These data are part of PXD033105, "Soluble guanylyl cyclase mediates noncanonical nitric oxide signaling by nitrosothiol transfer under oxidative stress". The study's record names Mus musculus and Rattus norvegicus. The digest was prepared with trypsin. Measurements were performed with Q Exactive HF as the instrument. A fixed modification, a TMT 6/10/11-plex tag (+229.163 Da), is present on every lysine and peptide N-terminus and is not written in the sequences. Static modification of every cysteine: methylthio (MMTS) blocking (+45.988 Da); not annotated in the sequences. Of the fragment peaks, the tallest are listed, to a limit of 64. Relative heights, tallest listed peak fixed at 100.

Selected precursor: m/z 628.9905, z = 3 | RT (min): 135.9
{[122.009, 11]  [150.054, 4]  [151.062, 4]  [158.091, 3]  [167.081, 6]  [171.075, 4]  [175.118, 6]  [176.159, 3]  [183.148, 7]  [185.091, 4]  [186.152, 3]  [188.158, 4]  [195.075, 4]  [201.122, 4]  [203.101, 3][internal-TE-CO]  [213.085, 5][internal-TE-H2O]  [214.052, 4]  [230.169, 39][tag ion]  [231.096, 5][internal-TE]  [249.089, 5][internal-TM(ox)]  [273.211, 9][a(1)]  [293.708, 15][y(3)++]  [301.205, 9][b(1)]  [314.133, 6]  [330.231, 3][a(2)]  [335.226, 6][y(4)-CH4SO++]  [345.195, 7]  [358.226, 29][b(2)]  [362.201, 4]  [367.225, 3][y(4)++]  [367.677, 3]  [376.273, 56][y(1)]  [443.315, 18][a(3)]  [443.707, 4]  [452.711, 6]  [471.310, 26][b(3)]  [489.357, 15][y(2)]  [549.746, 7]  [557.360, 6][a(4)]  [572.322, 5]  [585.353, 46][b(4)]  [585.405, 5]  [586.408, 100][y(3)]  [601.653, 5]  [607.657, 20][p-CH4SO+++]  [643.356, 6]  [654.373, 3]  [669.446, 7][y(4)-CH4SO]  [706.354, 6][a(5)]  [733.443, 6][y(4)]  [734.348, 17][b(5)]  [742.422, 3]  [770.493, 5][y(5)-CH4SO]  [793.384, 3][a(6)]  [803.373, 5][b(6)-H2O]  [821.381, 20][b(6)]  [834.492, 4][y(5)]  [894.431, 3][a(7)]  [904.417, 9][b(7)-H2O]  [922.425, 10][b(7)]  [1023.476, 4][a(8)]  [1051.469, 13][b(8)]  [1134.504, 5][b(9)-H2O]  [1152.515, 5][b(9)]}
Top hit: AGLNCSTETM(ox)PIK
Est. probability: 99%
Calculated monoisotopic mass: 1883.9561 Da
Error: -3.4 ppm
Matched intensity: 80%
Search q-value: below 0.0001
Species: Mus musculus
Measured neutral mass: 1883.950 Da
Order taken from the database: none